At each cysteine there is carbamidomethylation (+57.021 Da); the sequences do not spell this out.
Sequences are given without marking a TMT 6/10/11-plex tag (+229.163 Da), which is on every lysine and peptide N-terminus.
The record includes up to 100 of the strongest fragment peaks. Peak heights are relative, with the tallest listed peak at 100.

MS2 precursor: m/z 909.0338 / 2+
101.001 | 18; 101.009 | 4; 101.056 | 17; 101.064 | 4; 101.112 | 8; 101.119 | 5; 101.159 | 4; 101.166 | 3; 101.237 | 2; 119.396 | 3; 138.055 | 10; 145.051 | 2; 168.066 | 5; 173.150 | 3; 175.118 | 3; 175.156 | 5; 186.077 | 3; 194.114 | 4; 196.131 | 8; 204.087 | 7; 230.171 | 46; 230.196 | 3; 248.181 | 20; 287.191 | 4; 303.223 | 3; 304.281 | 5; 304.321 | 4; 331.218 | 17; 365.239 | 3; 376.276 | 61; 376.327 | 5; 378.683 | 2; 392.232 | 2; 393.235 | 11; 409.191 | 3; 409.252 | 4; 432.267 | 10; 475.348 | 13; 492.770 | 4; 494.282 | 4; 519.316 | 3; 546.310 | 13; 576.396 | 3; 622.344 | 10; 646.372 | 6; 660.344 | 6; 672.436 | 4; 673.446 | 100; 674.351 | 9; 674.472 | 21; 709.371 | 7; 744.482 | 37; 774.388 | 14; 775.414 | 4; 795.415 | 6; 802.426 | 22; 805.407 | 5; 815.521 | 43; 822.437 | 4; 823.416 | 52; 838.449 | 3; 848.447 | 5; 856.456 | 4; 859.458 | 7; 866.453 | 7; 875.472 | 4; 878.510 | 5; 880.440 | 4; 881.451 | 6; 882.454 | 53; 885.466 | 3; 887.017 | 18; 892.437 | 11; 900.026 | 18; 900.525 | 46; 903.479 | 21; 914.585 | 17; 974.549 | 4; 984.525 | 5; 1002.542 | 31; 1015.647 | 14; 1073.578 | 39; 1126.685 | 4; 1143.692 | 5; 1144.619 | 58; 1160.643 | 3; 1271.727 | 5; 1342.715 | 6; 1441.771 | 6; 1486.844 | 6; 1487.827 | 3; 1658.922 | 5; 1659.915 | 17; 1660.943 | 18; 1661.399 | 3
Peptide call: TTNQQTVAAPTVK 99%
Monoisotopic mass: 1816.0460 Da
Mass error: +3.9 ppm
Share of listed intensity explained: 55%
Bond coverage: 12 of 12
Interpreted peaks: whole tag (230.171), a1 (303.223), b1 (331.218), y1 (376.276), b2 (432.267), y2 (475.348), b3 (546.310), y3 (576.396), y4 (673.446), y5 (744.482), b5 (802.426), y6 (815.521), b6-H2O (885.466), p-H2O 2+ (900.026), p-NH3 2+ (900.525), b6 (903.479), y7 (914.585), a7 (974.549), b7-H2O (984.525), b7 (1002.542), y8 (1015.647), b8 (1073.578), y9 (1143.692), b9 (1144.619), b11 (1342.715), b12 (1441.771), y12 (1486.844)

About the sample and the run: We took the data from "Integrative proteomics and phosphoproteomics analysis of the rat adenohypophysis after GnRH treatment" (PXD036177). Organism(s): Rattus norvegicus. The study asks how gonadotropin-releasing hormone (GnRH) stimulation changes protein abundance and protein phosphorylation in the rat adenohypophysis, in relation to FSH synthesis and secretion. Male rats received a GnRH analog (gonadorelin) or served as negative controls, three pooled replicates per group. Samples were TMT-labelled, combined, fractionated by high-pH HPLC and analysed for the proteome and an IMAC-enriched phosphoproteome. Sample details: material: adenohypophysis; multiplexed conditions: negative control and GnRH (gonadorelin) treated. Enzyme used for proteolysis: trypsin. For these measurements the instrument was Q Exactive HF and fragmentation was done by HCD.